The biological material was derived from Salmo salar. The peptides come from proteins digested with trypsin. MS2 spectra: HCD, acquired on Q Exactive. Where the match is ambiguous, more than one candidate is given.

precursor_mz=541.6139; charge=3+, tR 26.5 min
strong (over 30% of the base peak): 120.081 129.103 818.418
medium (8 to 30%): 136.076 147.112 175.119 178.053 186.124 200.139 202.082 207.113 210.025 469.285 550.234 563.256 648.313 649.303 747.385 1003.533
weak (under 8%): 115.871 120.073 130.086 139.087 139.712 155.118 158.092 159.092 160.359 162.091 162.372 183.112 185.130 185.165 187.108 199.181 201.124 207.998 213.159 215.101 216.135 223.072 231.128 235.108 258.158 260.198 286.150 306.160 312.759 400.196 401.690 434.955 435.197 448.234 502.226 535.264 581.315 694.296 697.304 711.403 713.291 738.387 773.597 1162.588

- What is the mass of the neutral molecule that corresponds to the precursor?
  From (m/z − 1.00728) × 3 we get 1621.820 Da.

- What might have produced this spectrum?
  FSNISAGKAVAEC(+57.02)IR, probability 99%

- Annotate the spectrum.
  175.119  y1+
448.234  y3+
648.313  y5+
747.385  y6+
818.418  y7+
1003.533  y9+
738.387  y14++
235.108  b2+
158.092  y1-NH3+
207.113  a2+
120.081  imm(F)

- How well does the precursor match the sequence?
  Error in ppm: -2.9 (calculated m/z 541.6155).

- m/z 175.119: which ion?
  m/z 175.119 is due to y1+, that is, the last residue (R), charge 1+.